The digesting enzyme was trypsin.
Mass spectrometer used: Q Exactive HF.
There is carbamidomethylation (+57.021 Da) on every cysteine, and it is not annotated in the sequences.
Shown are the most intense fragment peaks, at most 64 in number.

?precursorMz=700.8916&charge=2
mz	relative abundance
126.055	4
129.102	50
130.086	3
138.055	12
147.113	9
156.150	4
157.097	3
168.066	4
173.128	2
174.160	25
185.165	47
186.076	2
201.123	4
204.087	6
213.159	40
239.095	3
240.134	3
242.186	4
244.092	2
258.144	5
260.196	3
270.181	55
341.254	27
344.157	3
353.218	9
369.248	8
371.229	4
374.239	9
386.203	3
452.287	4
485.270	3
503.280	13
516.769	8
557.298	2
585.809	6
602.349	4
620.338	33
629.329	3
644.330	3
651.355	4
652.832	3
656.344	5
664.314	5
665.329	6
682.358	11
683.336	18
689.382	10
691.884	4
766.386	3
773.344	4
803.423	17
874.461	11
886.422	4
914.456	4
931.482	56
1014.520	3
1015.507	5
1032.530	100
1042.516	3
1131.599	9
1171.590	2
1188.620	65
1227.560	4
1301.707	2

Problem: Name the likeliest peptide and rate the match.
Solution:
  VLGVTGANSVENIK | 99%

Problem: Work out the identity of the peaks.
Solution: 129.102 y1-H2O, 130.086 y1-NH3, 147.113 y1, 157.097 internal-GV, 173.128 internal-VT-CO, 185.165 a2, 201.123 internal-VT, 213.159 b2, 240.134 internal-GVT-H2O, 242.186 a3, 244.092 internal-EN, 258.144 internal-GVT, 260.196 y2, 270.181 b3, 341.254 a4, 344.157 internal-TGAN, 369.248 b4, 371.229 internal-LGVT, 374.239 y3, 452.287 b5-H2O, 485.270 y4-H2O, 503.280 y4, 516.769 y10^2, 557.298 y11-H2O^2, 585.809 y12-H2O^2, 602.349 y5, 651.355 y13^2, 689.382 y6, 691.884 precursor-H2O^2, 803.423 y7, 874.461 y8, 914.456 y9-NH3, 931.482 y9, 1014.520 y10-H2O, 1015.507 y10-NH3, 1032.530 y10, 1131.599 y11, 1171.590 y12-NH3, 1188.620 y12, 1301.707 y13

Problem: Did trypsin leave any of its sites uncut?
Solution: It has none.

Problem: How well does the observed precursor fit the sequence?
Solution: The computed m/z is 700.8908; the error is therefore +1.1 ppm.

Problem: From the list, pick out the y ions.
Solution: y1, y2, y3, y4, y5, y6, y7, y8, y9, y10, y11, y12 and y13.